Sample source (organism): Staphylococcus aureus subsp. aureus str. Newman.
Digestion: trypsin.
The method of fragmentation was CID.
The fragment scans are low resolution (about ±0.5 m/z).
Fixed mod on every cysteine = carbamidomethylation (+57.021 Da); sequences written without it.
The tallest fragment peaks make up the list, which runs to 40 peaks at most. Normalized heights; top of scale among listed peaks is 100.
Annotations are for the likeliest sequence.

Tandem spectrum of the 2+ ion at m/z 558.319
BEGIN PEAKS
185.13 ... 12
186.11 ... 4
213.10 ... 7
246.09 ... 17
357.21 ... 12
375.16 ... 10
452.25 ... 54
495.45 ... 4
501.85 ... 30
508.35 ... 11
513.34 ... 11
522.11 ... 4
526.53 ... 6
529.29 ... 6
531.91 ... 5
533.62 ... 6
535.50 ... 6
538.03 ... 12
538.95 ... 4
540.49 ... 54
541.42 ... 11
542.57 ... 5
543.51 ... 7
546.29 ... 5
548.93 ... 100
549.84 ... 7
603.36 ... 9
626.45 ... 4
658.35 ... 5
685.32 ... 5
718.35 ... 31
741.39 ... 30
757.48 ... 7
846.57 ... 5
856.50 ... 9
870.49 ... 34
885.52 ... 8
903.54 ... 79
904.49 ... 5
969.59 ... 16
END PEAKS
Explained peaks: {"246.09": "y2 +VK", "375.16": "y3 +E", "603.36": "y5 +LD", "718.35": "y6 +D", "846.57": "y7 +K", "903.54": "y8 +G", "452.25": "y8++", "501.85": "y9++ +V", "213.10": "b2 +LV", "513.34": "b5 +GKD", "626.45": "b6 +L", "741.39": "b7 +D", "870.49": "b8 +E", "969.59": "b9 +V", "357.21": "y3-H2O", "885.52": "y8-H2O", "495.45": "b5-H2O", "185.13": "a2", "548.93": "precursor-H2O++", "904.49": "y8 13C"}
Likeliest peptide: LVGKDLDEVK - confident
Elemental formula: C49H86N12O17
Calculated monoisotopic mass: 1114.6234 Da
Explained intensity: 73%
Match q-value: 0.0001
From protein: Uncharacterized protein (NWMN_0115, A0A0H3K6D1)
Protein's organism: Staphylococcus aureus
Order taken from the database: none